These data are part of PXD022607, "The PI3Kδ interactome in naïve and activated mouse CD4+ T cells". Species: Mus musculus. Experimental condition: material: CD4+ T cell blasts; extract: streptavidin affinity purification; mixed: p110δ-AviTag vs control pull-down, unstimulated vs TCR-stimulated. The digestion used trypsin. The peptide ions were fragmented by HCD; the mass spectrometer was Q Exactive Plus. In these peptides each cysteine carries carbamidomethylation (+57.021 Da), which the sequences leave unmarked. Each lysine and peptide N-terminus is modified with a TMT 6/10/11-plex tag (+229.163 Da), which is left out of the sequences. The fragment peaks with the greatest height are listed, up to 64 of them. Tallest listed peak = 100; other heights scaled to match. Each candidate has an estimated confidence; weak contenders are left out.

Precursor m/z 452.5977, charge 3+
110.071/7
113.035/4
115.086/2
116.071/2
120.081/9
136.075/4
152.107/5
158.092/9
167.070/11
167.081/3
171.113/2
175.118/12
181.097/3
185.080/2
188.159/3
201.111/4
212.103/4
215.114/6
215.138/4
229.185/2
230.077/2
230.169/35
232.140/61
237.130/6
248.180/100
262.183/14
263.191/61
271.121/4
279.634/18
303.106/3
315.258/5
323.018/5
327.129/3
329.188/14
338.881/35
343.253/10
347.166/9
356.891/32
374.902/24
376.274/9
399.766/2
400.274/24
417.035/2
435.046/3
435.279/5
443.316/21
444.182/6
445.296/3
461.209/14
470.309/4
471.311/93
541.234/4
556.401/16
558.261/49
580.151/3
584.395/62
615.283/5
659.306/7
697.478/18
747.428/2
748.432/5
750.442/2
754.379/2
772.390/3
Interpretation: LGAILTPNDGR
Reliability: 99%
Matched intensity: 56%; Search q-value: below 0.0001; Taxon: Mus musculus; Precursor neutral mass: 1354.771 Da; Order taken from the database: none
Fragment assignments: 158.092 -> y1-NH3, 175.118 -> y1, 212.103 -> int. PN, 215.114 -> y2-NH3, 215.138 -> int. LT, 230.077 -> int. ND, 230.169 -> cleaved tag, 232.140 -> y2, 271.121 -> y5-NH3²⁺, 279.634 -> y5²⁺, 315.258 -> a1, 327.129 -> int. PND, 343.253 -> b1, 347.166 -> y3, 400.274 -> b2, 443.316 -> a3, 444.182 -> y4-NH3, 461.209 -> y4, 471.311 -> b3, 541.234 -> y5-NH3, 556.401 -> a4, 558.261 -> y5, 584.395 -> b4, 659.306 -> y6, 697.478 -> b5, 754.379 -> y7-H2O, 772.390 -> y7